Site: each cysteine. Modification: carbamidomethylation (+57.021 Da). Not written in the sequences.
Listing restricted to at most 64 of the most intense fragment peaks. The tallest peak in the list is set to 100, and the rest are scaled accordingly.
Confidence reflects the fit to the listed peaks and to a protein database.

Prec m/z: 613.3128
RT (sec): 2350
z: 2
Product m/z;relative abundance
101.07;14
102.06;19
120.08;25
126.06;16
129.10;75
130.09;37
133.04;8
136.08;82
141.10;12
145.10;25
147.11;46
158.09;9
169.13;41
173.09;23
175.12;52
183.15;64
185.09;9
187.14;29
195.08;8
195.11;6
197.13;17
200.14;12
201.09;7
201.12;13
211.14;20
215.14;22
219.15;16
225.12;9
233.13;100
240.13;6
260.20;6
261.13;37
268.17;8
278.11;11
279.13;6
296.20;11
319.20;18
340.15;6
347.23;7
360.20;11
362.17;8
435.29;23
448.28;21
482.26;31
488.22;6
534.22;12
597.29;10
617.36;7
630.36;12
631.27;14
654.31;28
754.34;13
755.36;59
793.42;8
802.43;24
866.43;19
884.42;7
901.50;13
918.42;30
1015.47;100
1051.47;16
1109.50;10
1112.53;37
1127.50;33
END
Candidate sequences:
* M(+15.99)LVDM(+15.99)GVTSLK (0.99)
Modified residues: oxidation on M1 and oxidation on M5; Theoretical neutral mass: 1224.6094 Da; Precursor error: +1.3 ppm; Explained intensity: 29%; Bond coverage: 6 of 10; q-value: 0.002; Source protein: Periplasmic binding protein domain-containing protein (HMPREF9195_00529, A0AA87NTS4); Neutral mass: 1224.611 Da; Residues whose order the peaks leave open: M1-L2, D4-V7
Marked peaks: y1-H2O (129.10), y1-NH3 (130.09), y1 (147.11), b2-CH4SO (197.13), a2 (233.13), y2 (260.20), b2 (261.13), b3-CH4SO (296.20), y3 (347.23), b3 (360.20), y4 (448.28), y8-CH4SO (802.43), y8 (866.43), y9-CH4SO (901.50)

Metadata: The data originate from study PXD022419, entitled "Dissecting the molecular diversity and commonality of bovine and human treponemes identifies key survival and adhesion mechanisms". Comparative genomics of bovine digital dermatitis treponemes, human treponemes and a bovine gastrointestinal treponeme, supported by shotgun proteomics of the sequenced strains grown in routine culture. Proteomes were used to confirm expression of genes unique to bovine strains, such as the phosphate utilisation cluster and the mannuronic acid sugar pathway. Conditions of this sample: organism: Treponema sp. T19; material: cell pellet. enzyme=trypsin. MS/MS acquired on Q Exactive.